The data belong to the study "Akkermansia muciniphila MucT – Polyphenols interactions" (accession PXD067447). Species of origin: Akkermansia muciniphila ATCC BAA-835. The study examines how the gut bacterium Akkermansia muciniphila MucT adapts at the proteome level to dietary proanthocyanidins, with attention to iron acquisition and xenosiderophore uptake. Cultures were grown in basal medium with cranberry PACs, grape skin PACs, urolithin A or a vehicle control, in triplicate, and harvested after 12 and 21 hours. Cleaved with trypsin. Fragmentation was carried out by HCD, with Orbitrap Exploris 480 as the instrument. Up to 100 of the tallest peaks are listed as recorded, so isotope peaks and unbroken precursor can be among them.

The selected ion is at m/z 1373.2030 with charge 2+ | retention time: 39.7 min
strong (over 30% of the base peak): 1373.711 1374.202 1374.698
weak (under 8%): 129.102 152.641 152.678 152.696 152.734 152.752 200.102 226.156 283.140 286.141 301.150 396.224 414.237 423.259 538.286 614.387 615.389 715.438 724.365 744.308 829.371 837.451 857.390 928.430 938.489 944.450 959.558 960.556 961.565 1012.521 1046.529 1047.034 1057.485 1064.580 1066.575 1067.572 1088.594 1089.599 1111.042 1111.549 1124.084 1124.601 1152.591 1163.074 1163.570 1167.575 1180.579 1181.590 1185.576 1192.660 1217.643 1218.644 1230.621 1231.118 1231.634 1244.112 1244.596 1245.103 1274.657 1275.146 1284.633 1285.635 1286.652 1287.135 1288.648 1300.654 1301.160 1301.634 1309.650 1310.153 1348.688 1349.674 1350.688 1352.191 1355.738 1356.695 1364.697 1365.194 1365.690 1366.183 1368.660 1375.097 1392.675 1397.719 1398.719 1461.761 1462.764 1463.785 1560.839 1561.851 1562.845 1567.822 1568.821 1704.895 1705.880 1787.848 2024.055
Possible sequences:
  VADVDDELAEKVLMEEPFTPKELK, 0.99
Modifications: none; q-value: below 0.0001; Source protein: Elongation factor G (fusA, B2UMU2); Position in protein: 241-264; Observed mass: 2744.391 Da
What each peak is: y1-H2O = 129.102; b3 = 286.141; y5 = 614.387; y5 iso1 = 615.389; y6 = 715.438; b7 = 744.308; b8 = 857.390; b9 = 928.430; y8 = 959.558; y8 iso1 = 960.556; y8 iso2 = 961.565; y9 = 1088.594; y9 iso1 = 1089.599; b11 = 1185.576; y10 = 1217.643; y10 iso1 = 1218.644; y21(2+) = 1230.621; y21(2+) iso1 = 1231.118; b12 = 1284.633; b12 iso1 = 1285.635; y11 = 1348.688; precursor-NH3(2+) = 1364.697; precursor-NH3(2+) iso1 = 1365.194; precursor-NH3(2+) iso2 = 1365.690; precursor-NH3(2+) iso3 = 1366.183; b13 = 1397.719; b13 iso1 = 1398.719; y12 = 1461.761; y13 = 1560.839; y13 iso1 = 1561.851; y13 iso2 = 1562.845